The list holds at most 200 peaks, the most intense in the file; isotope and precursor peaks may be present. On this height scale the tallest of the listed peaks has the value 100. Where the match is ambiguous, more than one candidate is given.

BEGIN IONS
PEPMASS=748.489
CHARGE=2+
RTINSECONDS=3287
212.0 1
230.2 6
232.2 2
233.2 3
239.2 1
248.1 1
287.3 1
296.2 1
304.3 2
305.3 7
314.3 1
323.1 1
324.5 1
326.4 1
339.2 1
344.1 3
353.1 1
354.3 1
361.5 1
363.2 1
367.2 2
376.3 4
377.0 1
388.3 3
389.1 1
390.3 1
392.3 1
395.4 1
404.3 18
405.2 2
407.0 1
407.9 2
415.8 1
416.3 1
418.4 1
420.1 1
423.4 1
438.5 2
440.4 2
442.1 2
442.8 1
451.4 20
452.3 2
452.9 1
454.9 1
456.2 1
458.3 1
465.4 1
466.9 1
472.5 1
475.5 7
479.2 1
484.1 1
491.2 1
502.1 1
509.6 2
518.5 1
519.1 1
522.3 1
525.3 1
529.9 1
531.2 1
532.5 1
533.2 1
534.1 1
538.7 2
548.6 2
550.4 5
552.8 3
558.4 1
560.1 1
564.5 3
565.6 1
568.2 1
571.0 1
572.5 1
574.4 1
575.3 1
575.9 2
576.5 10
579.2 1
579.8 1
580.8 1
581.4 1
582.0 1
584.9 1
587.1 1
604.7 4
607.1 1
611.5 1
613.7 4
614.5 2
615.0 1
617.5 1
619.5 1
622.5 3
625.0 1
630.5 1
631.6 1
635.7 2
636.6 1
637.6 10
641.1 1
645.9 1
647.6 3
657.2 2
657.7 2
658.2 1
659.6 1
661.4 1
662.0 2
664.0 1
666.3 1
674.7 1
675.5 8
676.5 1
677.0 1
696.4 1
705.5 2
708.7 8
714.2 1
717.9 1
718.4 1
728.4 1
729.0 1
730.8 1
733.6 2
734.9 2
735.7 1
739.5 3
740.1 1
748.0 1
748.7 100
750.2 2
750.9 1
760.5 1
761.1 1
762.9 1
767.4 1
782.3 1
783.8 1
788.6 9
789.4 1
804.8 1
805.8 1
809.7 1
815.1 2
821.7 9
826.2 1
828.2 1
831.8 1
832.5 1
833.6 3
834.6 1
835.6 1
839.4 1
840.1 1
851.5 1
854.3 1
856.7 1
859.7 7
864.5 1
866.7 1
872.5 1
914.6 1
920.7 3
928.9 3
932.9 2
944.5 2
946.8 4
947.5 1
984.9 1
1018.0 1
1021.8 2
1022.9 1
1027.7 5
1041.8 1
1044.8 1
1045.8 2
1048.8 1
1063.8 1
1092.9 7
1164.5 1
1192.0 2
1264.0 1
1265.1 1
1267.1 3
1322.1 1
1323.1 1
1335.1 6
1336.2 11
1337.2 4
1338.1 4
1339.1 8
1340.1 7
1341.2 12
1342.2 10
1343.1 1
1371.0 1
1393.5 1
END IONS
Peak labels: 451.4 (y1), 550.4 (y2), 637.6 (y3), 708.7 (y4), 821.7 (y5), 920.7 (y6), 1021.8 (y7), 1092.9 (y8), 404.3 (b1), 475.5 (b2), 576.5 (b3), 675.5 (b4), 788.6 (b5), 859.7 (b6), 946.8 (b7), 1045.8 (b8), 657.7 (b4-H2O), 1027.7 (b8-H2O), 376.3 (a1), 548.6 (a3), 647.6 (a4), 739.5 (prec-H2O++), 405.2 (b1 iso1), 452.3 (y1 iso1), 676.5 (b4 iso1), 1022.9 (y7 iso1)
Proposed peptide: [+304.2071]-VATVLASVK[+304.2071]
ID confidence: very strong, 99%
Runners-up: none in contention
Modifications: a TMTpro tag on the N-terminus and a TMTpro tag on K9
Chemical formula: C56[13C]14H124N12[15N]4O18
Theoretical neutral mass: 1494.9631 Da
Precursor neutral mass: 1494.963 Da
Residues the ladder does not order: none

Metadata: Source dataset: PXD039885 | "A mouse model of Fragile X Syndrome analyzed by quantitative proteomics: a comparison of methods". The sample was prepared from Mus musculus. The study compares seven quantitative proteomics strategies (label-free DDA, BoxCar, DIA, and several TMTpro methods including MS2, SPS-MS3, real-time search and complementary ion quantification) on cerebellum from wild type and Fmr1 knockout mice, a model of Fragile X Syndrome. Four biological replicates per genotype, each pooled from three mice, were prepared. In TMT runs all samples of both genotypes are multiplexed in one run. Experimental condition: material: cerebellum; tmt mix: wild type and Fmr1 knockout. Peptides were produced with trypsin as the protease. Acquired on Orbitrap Eclipse with HCD. Fragment m/z values are accurate only to about 0.5.